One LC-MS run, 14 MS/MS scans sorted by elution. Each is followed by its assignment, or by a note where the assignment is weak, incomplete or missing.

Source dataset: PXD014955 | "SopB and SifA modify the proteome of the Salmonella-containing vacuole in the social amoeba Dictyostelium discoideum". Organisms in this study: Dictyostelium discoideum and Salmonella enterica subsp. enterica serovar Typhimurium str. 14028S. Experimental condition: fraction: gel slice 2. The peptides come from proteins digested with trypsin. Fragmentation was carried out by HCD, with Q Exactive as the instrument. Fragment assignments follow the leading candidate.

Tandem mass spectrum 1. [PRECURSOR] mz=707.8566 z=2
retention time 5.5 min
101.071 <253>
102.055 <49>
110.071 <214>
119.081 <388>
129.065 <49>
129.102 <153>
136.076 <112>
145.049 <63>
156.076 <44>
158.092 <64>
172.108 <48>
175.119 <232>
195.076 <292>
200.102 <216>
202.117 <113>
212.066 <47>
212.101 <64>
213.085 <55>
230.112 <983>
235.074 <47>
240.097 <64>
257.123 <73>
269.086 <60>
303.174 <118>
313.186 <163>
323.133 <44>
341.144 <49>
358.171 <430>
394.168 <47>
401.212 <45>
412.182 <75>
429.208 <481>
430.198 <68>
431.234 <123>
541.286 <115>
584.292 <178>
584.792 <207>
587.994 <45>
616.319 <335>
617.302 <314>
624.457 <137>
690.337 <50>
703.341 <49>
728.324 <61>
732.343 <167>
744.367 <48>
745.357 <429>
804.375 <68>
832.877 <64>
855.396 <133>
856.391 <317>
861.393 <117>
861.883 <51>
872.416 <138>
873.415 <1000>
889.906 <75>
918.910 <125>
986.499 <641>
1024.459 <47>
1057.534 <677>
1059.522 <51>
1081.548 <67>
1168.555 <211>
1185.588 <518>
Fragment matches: y1 +R at 175.119, y2 +Q at 303.174, y3 +Q at 431.234, y5 +GQ(deam) at 617.302, y6 +Q at 745.357, y7 +Q at 873.415, y8 +I at 986.499, y9 +A at 1057.534, y10 +Q at 1185.588, b2 +TQ at 230.112, b3 +Q at 358.171, b4 +A at 429.208, y1-NH3 at 158.092, y6-NH3 at 728.324, y7-NH3 at 856.391, y10-NH3 at 1168.555, y10-NH3++ at 584.792, b2-H2O at 212.101, b2-NH3 at 213.085, b3-NH3 at 341.144, b4-NH3 at 412.182, a2 at 202.117, a4 at 401.212, internal QA-CO at 172.108, internal QA at 200.102, internal QQ at 257.123, internal QAI at 313.186, immonium Q at 101.071
Candidate: TQQAIQQGQ(deam)QQR (moderate) / TQQAIQQ(deam)GQQQR (very low)
The doubt is over which residue is modified.
Protein match: TPR repeat-containing protein DDB_G0287407 (DDB_G0287407, Q54KD0) | Protein positions: 1517-1528 | Organism: Dictyostelium discoideum | Neutral mass: 1413.699 Da

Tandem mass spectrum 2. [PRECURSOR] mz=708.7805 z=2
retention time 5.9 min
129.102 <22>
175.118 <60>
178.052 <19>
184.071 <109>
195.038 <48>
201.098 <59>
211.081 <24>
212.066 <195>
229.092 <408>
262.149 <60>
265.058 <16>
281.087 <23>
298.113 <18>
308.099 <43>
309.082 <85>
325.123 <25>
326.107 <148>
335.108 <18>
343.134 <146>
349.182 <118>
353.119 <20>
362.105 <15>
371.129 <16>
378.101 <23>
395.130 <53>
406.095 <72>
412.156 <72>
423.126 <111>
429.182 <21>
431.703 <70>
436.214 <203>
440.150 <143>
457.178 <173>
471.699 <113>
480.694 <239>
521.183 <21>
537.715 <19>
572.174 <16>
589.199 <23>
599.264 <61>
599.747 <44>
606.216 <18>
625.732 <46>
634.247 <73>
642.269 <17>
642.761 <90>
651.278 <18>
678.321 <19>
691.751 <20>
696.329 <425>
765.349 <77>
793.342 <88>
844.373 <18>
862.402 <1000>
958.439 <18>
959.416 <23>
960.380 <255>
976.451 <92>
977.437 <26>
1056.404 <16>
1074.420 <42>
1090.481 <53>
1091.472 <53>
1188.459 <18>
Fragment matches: y1 +R at 175.118, y2 +S at 262.149, y3 +S at 349.182, y4 +S at 436.214, y6 +PY at 696.329, y8 +PS(ph) at 960.380, y8++ at 480.694, y9 +N at 1074.420, y9++ at 537.715, y10 +N at 1188.459, b2 +NN at 229.092, b3 +N at 343.134, b4 +N at 457.178, y6-H2O at 678.321, y7-H3PO4 at 765.349, y8-H3PO4 at 862.402, y8-H3PO4++ at 431.703, y9-H3PO4 at 976.451, y9-H2O at 1056.404, y10-H3PO4 at 1090.481, b2-H2O at 211.081, b2-NH3 at 212.066, b3-H2O at 325.123, b3-NH3 at 326.107, b4-NH3 at 440.150, a2 at 201.098, a4 at 429.182, internal PS(ph) at 265.058
Candidate: NNNNPS(ph)PYSSSR (very high)
Protein match: Cyclic AMP receptor 1 (carA-1, P13773) | Protein positions: 294-305 | Organism: Dictyostelium discoideum | Neutral mass: 1415.546 Da

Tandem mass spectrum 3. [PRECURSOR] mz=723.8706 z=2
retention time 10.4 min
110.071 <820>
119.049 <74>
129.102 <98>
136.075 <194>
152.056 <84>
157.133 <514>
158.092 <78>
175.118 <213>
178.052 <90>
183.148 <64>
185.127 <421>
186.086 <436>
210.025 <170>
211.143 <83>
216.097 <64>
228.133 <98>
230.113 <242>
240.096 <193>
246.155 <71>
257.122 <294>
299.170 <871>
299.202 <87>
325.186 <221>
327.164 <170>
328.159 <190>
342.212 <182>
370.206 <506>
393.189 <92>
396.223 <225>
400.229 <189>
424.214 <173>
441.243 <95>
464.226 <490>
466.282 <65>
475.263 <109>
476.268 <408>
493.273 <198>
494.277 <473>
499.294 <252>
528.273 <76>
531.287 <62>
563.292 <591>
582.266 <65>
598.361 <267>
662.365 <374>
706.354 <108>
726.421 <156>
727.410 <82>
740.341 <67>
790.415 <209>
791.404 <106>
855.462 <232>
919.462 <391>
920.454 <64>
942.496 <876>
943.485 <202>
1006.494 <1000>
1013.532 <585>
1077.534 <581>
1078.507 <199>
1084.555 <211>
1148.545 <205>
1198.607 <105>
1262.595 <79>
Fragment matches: y1 +R at 175.118, y2 +A at 246.155, y3 +M(ox) at 393.189, y4 +A at 464.226, y5 +V at 563.292, y6 +V at 662.365, y7 +Q at 790.415, y8 +Q(deam) at 919.462, y9 +S at 1006.494, y10 +A at 1077.534, b2 +AL at 185.127, b3 +N at 299.170, b4 +A at 370.206, b5 +A at 441.243, b6 +S at 528.273, y1-NH3 at 158.092, y4-CH4SO at 400.229, y5-CH4SO at 499.294, y6-CH4SO at 598.361, y7-CH4SO at 726.421, y8-CH4SO at 855.462, y9-CH4SO at 942.496, y10-CH4SO at 1013.532, y12-CH4SO at 1198.607, b5-NH3 at 424.214, a2 at 157.133, a4 at 342.212, internal NA at 186.086, internal LN at 228.133, internal AAS at 230.113, internal NAA at 257.122
Candidate: ALNAASQ(deam)QVVAM(ox)AR (moderate) / ALNAASQQ(deam)VVAM(ox)AR (very low)
The doubt is over which residue is modified.
Protein match: Talin-A (talA, P0CE95) | Protein positions: 1200-1213 | Organism: Dictyostelium discoideum | Neutral mass: 1445.727 Da

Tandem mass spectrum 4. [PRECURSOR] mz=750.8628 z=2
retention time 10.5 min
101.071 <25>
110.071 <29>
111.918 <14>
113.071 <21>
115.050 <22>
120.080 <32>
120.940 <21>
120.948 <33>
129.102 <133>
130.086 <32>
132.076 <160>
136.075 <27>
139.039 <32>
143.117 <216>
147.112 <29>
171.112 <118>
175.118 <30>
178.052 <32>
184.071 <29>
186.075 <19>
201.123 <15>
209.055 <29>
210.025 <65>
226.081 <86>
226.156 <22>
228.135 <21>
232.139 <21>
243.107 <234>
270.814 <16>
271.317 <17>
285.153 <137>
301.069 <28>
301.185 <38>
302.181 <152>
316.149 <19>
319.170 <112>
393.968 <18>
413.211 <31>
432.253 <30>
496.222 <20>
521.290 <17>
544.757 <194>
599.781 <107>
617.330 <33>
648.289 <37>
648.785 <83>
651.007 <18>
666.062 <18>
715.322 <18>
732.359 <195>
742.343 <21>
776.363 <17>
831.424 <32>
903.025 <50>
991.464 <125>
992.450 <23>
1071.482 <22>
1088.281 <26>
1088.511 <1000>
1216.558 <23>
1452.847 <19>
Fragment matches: y1 +R at 175.118, y2 +G at 232.139, y3 +S at 319.170, y4 +I at 432.253, y6 +D(cam)Q at 732.359, y7 +V at 831.424, y8 +C(cam) at 991.464, y9 +P at 1088.511, y9++ at 544.757, y10 +Q at 1216.558, b2 +GL at 171.112, b3 +N at 285.153, b4 +Q at 413.211, y6-NH3 at 715.322, y9-NH3 at 1071.482, y10-H2O++ at 599.781, a2 at 143.117, precursor-NH3++ at 742.343, internal IS at 201.123, internal LN at 228.135, internal NQ at 243.107, immonium Q at 101.071
Candidate: GLNQPC(cam)VD(cam)QISGR (low)
Neutral mass: 1499.711 Da

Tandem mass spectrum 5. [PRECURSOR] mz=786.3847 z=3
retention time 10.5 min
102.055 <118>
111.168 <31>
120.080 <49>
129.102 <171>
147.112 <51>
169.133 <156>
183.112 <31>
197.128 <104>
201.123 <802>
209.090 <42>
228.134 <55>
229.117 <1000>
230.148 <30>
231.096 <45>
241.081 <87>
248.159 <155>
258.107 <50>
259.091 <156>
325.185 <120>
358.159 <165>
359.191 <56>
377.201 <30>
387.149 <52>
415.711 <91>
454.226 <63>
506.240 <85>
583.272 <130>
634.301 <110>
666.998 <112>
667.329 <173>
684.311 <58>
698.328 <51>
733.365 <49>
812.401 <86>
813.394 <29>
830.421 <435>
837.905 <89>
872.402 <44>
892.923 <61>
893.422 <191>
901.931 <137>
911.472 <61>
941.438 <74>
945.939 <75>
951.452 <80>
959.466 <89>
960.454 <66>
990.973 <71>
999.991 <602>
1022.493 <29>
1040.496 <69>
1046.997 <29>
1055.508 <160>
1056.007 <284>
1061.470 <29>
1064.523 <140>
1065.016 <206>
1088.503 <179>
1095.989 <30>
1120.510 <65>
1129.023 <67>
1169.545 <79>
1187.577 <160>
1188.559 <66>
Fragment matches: y1 +K at 147.112, y2 +T at 248.159, y3 +E at 377.201, y4 +E at 506.240, y5 +Q at 634.301, y6 +V at 733.365, y7 +P at 830.421, y7++ at 415.711, y8 +E at 959.466, y9 +E at 1088.503, y10 +V at 1187.577, y14++ at 837.905, y15++ +Q at 901.931, y16++ +V at 951.452, y17++ +P at 999.991, y17+++ at 666.998, y18++ +E at 1064.523, y19++ +E at 1129.023, b2 +VE at 229.117, b3 +E at 358.159, b10 at 1169.545, b14++ at 812.401, y1-H2O at 129.102, y2-H2O at 230.148, y3-H2O at 359.191, y7-NH3 at 813.394, y8-H2O at 941.438, y15-H2O++ at 892.923, y15-NH3++ at 893.422, y17-H2O++ at 990.973, y18-H2O++ at 1055.508, y18-NH3++ at 1056.007, y19-NH3++ at 1120.510, a2 at 201.123, internal PV-CO at 169.133, internal PV at 197.128, internal VQ at 228.134, internal ET at 231.096, internal EE-H2O at 241.081, internal QE at 258.107, internal EE at 259.091, internal PVQ at 325.185, internal QEE at 387.149, internal EPVQ at 454.226, internal PVQEE at 583.272, internal PVQEET at 684.311, immonium E at 102.055, y17+++ isotope at 667.329, y18++ isotope at 1065.016
Candidate: VEEPVQEETKVEEPVQEETK picked at isotope +1 (very high)
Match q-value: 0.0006 | Protein match: Uncharacterized abhydrolase domain-containing protein DDB_G0269086 (DDB_G0269086, Q55EQ3) | Organism: Dictyostelium discoideum | Neutral mass: 2356.132 Da (M+1 peak)

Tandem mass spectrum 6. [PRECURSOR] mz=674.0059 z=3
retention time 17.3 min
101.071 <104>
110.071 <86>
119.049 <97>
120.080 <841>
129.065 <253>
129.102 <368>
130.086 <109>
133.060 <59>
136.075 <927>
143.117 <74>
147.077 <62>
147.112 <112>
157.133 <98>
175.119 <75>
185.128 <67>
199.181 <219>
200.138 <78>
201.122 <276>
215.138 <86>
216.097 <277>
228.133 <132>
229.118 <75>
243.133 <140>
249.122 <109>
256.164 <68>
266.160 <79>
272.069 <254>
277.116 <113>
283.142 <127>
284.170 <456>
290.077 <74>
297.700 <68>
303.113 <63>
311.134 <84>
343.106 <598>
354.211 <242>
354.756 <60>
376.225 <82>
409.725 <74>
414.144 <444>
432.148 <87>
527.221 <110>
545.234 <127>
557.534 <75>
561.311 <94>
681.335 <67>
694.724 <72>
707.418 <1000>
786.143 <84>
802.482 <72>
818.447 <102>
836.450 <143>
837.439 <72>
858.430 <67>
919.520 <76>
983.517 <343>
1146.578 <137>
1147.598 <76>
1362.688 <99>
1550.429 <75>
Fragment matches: y1 +K at 147.112, y2 +H at 284.170, y7 at 707.418, y7++ at 354.211, y8 +E at 836.450, y9 +F at 983.517, y10 +Y at 1146.578, y12++ +SQ at 681.335, b2 +EC(cam) at 290.077, b4 +AA at 432.148, b5 +I at 545.234, y1-H2O at 129.102, y1-NH3 at 130.086, y2-H2O at 266.160, y8-H2O at 818.447, y8-H2O++ at 409.725, b2-H2O at 272.069, b3-H2O at 343.106, b4-H2O at 414.144, b5-H2O at 527.221, internal AI-CO at 157.133, internal AI at 185.128, internal IS at 201.122, internal SQ at 216.097, internal GGL at 228.133, internal FE-CO at 249.122, internal AAI at 256.164, internal FE at 277.116, internal YF-CO at 283.142, internal YF at 311.134, internal PGGLVH at 561.311, immonium Q at 101.071, immonium H at 110.071, immonium F at 120.080, immonium Y at 136.075
Candidate: EC(cam)AAIISQYFEPGGLVHK picked at isotope +1 (very high)
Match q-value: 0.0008 | Protein match: Dynein heavy chain, cytoplasmic (dhcA, P34036) | Protein positions: 2497-2514 | Organism: Dictyostelium discoideum | Neutral mass: 2018.996 Da (M+1 peak)

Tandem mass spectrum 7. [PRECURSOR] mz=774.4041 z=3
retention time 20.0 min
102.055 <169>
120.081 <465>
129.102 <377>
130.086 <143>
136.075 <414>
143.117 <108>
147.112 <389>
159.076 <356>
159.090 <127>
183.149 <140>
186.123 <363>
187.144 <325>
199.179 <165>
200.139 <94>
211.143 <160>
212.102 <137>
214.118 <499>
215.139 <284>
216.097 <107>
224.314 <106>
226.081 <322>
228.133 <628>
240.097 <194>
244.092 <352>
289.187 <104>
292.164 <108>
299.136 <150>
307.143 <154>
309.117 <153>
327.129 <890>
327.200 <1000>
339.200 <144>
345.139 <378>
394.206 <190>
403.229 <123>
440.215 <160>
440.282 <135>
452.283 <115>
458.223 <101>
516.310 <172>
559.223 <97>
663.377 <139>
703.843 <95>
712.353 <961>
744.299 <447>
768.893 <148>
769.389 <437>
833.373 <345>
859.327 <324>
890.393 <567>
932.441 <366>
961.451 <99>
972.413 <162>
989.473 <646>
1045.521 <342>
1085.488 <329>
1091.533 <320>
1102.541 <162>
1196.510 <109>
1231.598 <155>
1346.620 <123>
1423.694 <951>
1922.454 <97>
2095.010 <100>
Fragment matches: y1 +K at 147.112, y2 +C(cam) at 307.143, y4 +HD at 559.223, y6 +GQ at 744.299, y7 +D at 859.327, y8 +I at 972.413, y9 +L at 1085.488, y12 +PIQ at 1423.694, y12++ at 712.353, y13++ +I at 768.893, b2 +EN at 244.092, b3 +T at 345.139, b4 +I at 458.223, y1-H2O at 129.102, y1-NH3 at 130.086, y12-NH3++ at 703.843, b2-H2O at 226.081, b3-H2O at 327.129, b4-H2O at 440.215, a1 at 102.055, a2 at 216.097, internal INV at 327.200, internal PIQ at 339.200, internal IINV at 440.282, internal IPIQ at 452.283, y13++ isotope at 769.389
Candidate: ENTIINVIPIQLIDGQHDC(cam)K picked at isotope +1 (very high)
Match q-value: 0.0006 | Protein match: Ubiquitin domain-containing protein (DDB_G0269462, Q55DZ2) | Protein positions: 1337-1356 | Organism: Dictyostelium discoideum | Neutral mass: 2320.190 Da (M+1 peak)

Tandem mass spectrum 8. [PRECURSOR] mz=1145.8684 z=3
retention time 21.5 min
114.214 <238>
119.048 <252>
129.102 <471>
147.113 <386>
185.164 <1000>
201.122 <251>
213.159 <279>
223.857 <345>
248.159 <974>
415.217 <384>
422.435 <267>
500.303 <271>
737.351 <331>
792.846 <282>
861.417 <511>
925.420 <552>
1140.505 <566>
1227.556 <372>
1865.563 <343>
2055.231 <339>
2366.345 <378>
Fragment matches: y1 +K at 147.113, y2 +T at 248.159, y6 at 737.351, y8 +ST at 925.420, y10 +SQ at 1140.505, y11 +S at 1227.556, y14++ +NDQ at 792.846, b2 +VI at 213.159, b4 +SD at 415.217, y1-H2O at 129.102, a2 at 185.164, internal IS at 201.122
Candidate: VISDLDGYSLFAAAGQLENDQSSQSTM(ox)NEVTK picked at isotope +1 (high)
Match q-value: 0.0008 | Protein match: Talin-A (talA, P0CE95) | Protein positions: 1935-1966 | Organism: Dictyostelium discoideum | Neutral mass: 3434.583 Da (M+1 peak)

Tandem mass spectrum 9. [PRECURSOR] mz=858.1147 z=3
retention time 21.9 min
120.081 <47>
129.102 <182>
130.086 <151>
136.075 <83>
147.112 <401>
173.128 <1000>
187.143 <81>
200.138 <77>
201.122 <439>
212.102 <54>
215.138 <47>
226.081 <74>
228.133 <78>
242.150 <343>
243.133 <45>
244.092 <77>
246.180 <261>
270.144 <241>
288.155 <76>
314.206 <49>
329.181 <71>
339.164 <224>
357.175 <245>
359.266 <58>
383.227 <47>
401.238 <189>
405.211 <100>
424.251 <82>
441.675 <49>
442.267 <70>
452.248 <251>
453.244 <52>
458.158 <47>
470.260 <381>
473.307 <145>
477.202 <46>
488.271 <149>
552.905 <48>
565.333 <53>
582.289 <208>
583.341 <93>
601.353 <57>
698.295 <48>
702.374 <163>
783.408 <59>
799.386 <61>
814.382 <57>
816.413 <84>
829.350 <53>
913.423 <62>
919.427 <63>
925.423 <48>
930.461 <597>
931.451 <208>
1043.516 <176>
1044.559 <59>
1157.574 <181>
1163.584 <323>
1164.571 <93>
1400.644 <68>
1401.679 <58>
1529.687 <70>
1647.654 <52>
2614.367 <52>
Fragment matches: y1 +K at 147.112, y2 +V at 246.180, y3 +I at 359.266, y4 +N at 473.307, y6 +ND at 702.374, y7 +N at 816.413, y8 +N at 930.461, y10 +NL at 1157.574, b2 +SI at 201.122, b3 +S at 288.155, b5 +SL at 488.271, b6 +L at 601.353, y1-H2O at 129.102, y1-NH3 at 130.086, y7-NH3 at 799.386, y8-NH3 at 913.423, b3-H2O at 270.144, b4-H2O at 357.175, b5-H2O at 470.260, b6-H2O at 583.341, a2 at 173.128, internal TL-CO at 187.143, internal VQ-CO at 200.138, internal TL at 215.138, internal EN-H2O at 226.081, internal VQ at 228.133, internal LE at 243.133, internal EN at 244.092, internal SLL at 314.206, internal VQT at 329.181, internal ISSL at 401.238, internal LVQT at 442.267, internal NNND at 458.158
Candidate: SISSLLVQTLENENLNNNDNIVK picked at isotope +1 (very high)
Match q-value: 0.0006 | Protein match: WD40 repeat-containing protein (DDB_G0293070, Q54CB5) | Protein positions: 1296-1318 | Organism: Dictyostelium discoideum | Neutral mass: 2571.322 Da (M+1 peak)

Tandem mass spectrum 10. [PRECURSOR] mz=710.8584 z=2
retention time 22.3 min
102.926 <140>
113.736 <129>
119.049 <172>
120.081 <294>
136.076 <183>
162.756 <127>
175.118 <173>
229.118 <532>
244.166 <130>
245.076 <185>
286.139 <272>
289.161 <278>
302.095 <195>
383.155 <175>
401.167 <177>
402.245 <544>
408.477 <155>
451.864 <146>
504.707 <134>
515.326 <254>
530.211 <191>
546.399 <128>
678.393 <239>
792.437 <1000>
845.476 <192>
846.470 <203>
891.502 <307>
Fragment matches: y1 +R at 175.118, y2 +N at 289.161, y3 +L at 402.245, y4 +I at 515.326, y5 +Y at 678.393, y6 +N at 792.437, y7 +V at 891.502, b2 +(fo)-SL at 229.118, b3 +G at 286.139, b4 +D at 401.167, b5 +E at 530.211, b4-H2O at 383.155, internal DE at 245.076, immonium Y at 136.076
Candidate: (fo)-SLGDEVNYILNR (moderate) / S(fo)LGDEVNYILNR (very low)
The doubt is over which residue is modified.
Protein match: Actin-binding protein F (abpF, Q54ET6) | Protein positions: 1040-1051 | Organism: Dictyostelium discoideum | Neutral mass: 1419.702 Da

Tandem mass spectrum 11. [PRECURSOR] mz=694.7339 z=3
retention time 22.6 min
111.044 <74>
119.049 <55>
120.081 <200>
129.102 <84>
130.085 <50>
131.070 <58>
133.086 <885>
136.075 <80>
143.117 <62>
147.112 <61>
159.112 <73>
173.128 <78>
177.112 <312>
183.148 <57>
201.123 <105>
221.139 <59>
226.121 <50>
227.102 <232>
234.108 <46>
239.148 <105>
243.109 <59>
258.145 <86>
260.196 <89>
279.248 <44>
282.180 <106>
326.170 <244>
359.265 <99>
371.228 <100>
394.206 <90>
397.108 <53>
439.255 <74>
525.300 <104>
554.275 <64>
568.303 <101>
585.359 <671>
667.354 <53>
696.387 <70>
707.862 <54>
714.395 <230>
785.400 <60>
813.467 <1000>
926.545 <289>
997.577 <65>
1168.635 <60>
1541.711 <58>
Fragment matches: y1 +K at 147.112, y2 +L at 260.196, y3 +V at 359.265, y5 +PE at 585.359, y6 +E at 714.395, y7 +V at 813.467, y8 +I at 926.545, y9 +A at 997.577, b2 +IS at 201.123, b4 +VA at 371.228, y1-H2O at 129.102, y1-NH3 at 130.085, y6-H2O at 696.387, b3-H2O at 282.180, b6-H2O at 525.300, a2 at 173.128, internal EP at 227.102, internal GNA at 243.109, internal SVA at 258.145, internal VEP at 326.170, internal IVEP at 439.255
Candidate: ISVATALSGLGNAIVEPEVLK picked at isotope +1 (very high)
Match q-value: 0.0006 | Protein match: eIF-2-alpha kinase activator GCN1 (gcn1, Q54WR2) | Protein positions: 1231-1251 | Organism: Dictyostelium discoideum | Neutral mass: 2081.180 Da (M+1 peak)

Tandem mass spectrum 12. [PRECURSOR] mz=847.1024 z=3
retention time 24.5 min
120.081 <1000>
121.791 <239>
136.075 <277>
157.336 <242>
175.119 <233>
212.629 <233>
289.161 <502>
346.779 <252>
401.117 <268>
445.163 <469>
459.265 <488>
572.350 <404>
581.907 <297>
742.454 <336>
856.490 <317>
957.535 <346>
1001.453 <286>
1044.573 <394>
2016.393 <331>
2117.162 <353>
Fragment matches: y1 +R at 175.119, y2 +N at 289.161, y4 +AV at 459.265, y5 +I at 572.350, y7 +GI at 742.454, y8 +N at 856.490, y9 +T at 957.535, y10 +S at 1044.573, internal SNEN at 445.163, immonium F at 120.081
Candidate: ISNENIFVTAFEESTNGIIAVNR picked at isotope +1 (high)
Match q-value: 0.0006 | Protein match: Clathrin heavy chain (chcA, P25870) | Protein positions: 297-319 | Organism: Dictyostelium discoideum | Neutral mass: 2538.285 Da (M+1 peak)

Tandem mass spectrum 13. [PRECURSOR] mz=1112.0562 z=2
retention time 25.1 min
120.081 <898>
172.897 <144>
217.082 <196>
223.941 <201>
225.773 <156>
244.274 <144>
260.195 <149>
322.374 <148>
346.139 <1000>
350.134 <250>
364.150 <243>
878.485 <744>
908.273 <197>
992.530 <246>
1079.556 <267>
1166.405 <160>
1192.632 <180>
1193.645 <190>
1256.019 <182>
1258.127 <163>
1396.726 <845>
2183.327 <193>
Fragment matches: y2 +LK at 260.195, y8 at 878.485, y9 +N at 992.530, y10 +S at 1079.556, y11 +L at 1192.632, y13 +GF at 1396.726, b2 +DT at 217.082, b3 +F at 364.150, b3-H2O at 346.139, immonium F at 120.081, y11 isotope at 1193.645
Candidate: DTFYADLGFLSNPYSASILK picked at isotope +1 (high)
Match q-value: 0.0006 | Protein match: Sacsin/Nov domain-containing protein (DDB_G0268848, Q55EK6) | Protein positions: 1796-1815 | Organism: Dictyostelium discoideum | Neutral mass: 2222.098 Da (M+1 peak)

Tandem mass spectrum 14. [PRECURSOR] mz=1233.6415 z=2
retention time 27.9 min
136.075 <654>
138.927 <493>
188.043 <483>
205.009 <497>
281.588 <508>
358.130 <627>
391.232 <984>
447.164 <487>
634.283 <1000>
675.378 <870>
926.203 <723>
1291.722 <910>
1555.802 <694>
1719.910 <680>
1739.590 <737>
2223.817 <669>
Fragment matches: y3 +PFK at 391.232, y6 +AVN at 675.378, y12 at 1291.722, b5 at 634.283, immonium Y at 136.075
Candidate: YNQDLIYTYSGLFLVAVNPFK picked at isotope +1 (low)
Neutral mass: 2465.268 Da (M+1 peak)